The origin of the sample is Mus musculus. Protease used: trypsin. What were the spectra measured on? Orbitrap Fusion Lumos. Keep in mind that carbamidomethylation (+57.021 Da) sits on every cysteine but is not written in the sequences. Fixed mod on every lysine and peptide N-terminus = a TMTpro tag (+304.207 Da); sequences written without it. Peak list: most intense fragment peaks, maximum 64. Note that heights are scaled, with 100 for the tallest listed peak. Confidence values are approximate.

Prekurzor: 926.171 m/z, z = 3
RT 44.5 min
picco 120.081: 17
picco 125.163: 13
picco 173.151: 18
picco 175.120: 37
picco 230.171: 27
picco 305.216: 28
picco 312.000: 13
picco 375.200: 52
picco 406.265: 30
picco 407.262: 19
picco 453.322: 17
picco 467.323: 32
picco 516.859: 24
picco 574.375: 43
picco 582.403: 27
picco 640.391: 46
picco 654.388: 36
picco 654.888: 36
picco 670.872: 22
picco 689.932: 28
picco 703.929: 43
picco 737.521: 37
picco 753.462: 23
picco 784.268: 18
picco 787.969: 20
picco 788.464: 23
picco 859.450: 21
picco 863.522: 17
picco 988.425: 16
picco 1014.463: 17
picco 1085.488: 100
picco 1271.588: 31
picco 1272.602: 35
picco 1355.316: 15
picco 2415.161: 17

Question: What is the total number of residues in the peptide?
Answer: 19 residues.

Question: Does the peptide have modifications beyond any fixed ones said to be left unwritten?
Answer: No reportable modification.

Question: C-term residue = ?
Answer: Arginine [R].

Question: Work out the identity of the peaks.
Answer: 175.120: y1, 375.200: y3, 988.425: y8, 1085.488: y9, 1271.588: y11, 737.521: b1, 467.323: b3(2+), 516.859: b4(2+), 574.375: b5(2+), 654.388: b6(2+), 703.929: b7(2+), 753.462: b8(2+), 787.969: b9-H2O(2+), 788.464: b9-NH3(2+), 120.081: F immonium, 305.216: intact tag, 654.888: b6(2+) isotope, 1272.602: y11 isotope

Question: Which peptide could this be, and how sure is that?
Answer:
1. KPVVDCVVSVPSFYTDAER, 99%

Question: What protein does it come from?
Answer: Heat shock 70 kDa protein 4 (Hspa4, Q61316), residues 135 to 153.

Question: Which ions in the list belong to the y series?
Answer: y1, y3, y8, y9 and y11.

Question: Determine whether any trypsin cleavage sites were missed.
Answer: There are none.